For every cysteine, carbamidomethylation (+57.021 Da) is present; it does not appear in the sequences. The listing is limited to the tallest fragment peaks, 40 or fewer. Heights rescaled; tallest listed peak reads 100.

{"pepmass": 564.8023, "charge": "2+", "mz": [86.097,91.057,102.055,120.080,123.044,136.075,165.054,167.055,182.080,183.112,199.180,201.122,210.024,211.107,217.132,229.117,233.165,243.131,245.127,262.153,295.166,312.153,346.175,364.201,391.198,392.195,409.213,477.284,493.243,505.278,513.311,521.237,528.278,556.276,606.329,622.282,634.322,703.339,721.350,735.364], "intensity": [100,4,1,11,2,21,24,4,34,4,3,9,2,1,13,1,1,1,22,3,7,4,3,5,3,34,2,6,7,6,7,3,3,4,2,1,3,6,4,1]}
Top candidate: EVTPFFIIY 98%
Modified residues: none
Formula: C58H81N9O14
Theoretical neutral mass: 1127.5903 Da
Precursor error: -0.2 ppm
Share of listed intensity explained: 78%
Protein's organism: Homo sapiens
Order taken from the database: E1-V2, T3-F6
Assignments:
m/z 86.097: imm(L/I)
m/z 102.055: a1
m/z 120.080: imm(F)
m/z 136.075: imm(Y)
m/z 182.080: y1
m/z 201.122: a2
m/z 211.107: b2-H2O
m/z 217.132: internal PF-CO
m/z 229.117: b2
m/z 245.127: internal PF
m/z 295.166: y2
m/z 312.153: b3-H2O
m/z 346.175: internal TPF
m/z 392.195: internal PFF
m/z 409.213: b4-H2O
m/z 493.243: internal TPFF
m/z 505.278: internal PFFI
m/z 556.276: b5-H2O
m/z 703.339: b6-H2O
m/z 721.350: b6

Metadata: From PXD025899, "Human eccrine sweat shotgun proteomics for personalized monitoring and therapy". Species: Homo sapiens. Recorded for this sample: material: eccrine sweat; clinical group: healthy. Enzyme used for proteolysis: trypsin. Data acquired on Q Exactive Plus. Multiply charged fragments may be listed at their singly charged m/z, since the data were charge-deconvoluted.